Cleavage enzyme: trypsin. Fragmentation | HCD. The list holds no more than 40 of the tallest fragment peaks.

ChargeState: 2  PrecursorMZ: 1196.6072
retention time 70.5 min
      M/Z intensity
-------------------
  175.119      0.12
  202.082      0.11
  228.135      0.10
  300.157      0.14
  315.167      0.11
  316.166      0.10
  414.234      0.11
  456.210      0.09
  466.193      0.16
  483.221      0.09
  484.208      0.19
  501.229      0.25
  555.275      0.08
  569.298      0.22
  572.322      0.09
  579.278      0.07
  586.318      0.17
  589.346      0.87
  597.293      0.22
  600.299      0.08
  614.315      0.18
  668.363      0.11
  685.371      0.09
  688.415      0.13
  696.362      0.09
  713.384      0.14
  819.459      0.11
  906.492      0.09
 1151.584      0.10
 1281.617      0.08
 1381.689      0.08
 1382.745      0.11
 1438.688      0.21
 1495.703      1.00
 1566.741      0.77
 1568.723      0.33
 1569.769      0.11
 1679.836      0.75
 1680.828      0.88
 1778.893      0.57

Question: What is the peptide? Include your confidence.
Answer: LGESNIVLAGGTENMSMVPFAVR
Probability: 99%

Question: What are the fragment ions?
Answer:
- 175.119: y1
- 589.346: y5
- 688.415: y6
- 819.459: y7
- 906.492: y8
- 1151.584: y10
- 1438.688: y13
- 1495.703: y14
- 1566.741: y15
- 1679.836: y16
- 1778.893: y17
- 300.157: b3
- 501.229: b5
- 614.315: b6
- 713.384: b7
- 572.322: y5-NH3
- 483.221: b5-H2O
- 484.208: b5-NH3
- 597.293: b6-NH3
- 696.362: b7-NH3
- 586.318: a6
- 202.082: SN internal
- 228.135: NI internal
- 315.167: SNI internal
- 316.166: PFA internal
- 414.234: SNIV internal
- 1680.828: y16 iso1

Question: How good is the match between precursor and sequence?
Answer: The calculated m/z comes out at 1196.6036, for an error of +3.0 ppm.

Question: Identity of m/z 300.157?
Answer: The ion observed at m/z 300.157 is b3. It represents the first 3 residues (LGE), charge 1+.

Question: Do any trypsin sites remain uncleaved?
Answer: Zero missed sites.

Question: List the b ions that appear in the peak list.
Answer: b3, b5, b6 and b7.